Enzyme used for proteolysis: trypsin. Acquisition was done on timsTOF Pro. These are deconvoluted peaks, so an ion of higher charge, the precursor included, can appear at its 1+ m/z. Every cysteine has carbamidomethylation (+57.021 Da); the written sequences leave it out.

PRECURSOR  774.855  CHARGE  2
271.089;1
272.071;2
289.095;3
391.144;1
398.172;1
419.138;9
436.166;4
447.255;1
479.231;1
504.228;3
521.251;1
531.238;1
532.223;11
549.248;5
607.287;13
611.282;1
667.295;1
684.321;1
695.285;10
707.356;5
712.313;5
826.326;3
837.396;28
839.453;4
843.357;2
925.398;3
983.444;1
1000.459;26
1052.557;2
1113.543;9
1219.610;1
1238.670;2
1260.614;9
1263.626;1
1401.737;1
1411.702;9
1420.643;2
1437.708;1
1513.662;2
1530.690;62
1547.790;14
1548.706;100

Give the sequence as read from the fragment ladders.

The precursor m/z of 774.855 at charge 2+ translates to a neutral mass of 1547.695 Da.

The y ladder begins at 19.018 (water plus a proton) and is read from the C-terminus:
y 447.255: +428.237 = an open gap
y 607.287: +160.032 = C(+57.02)
y 837.396: +230.109 = a gap that may be E + T, or M + V (this step gives no order)
y 1000.459: +163.063 = Y
y 1113.543: +113.084 = L/I
y 1260.614: +147.071 = F
y 1420.643: +160.029 = C(+57.02)
MH+ minus the last y ion: 128.06 = Q

b series, read from the N-terminus, beginning at a proton (1.007):
b2 289.095: +288.088 = a gap that may be C(+57.02) + Q (this step gives no order)
b3 436.166: +147.071 = F
b4 549.248: +113.082 = L/I
b5 712.313: +163.065 = Y
b6 843.357: +131.044 = M

Across the two ladders, b 843.357 to the complement of y 607.287: 99.07 = V

Combined: QCFLYMVC<428.237>. These steps give only the mass of each gap. L stands for leucine or isoleucine, which have the same mass.

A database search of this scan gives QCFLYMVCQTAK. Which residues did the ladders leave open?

428.237 Da is QTAK, whose residues add up to 428.238.
Whole peptide: calculated 1547.693 Da, measured 1547.695.

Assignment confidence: firm
Assigned peaks: prec = 1548.706; y7 = 837.396; y8 = 1000.459; y5 = 607.287; b4-NH3 = 532.223; b5-NH3 = 695.285; b3-NH3 = 419.138; y9 = 1113.543; y10 = 1260.614; b4 = 549.248; b5 = 712.313; b3 = 436.166; b6-NH3 = 826.326; b2 = 289.095; b7-NH3 = 925.398; b2-NH3 = 272.071; b6 = 843.357; y11 = 1420.643; a5 = 684.321; y4 = 447.255; b4-H2O = 531.238; a4 = 521.251; b2-H2O = 271.089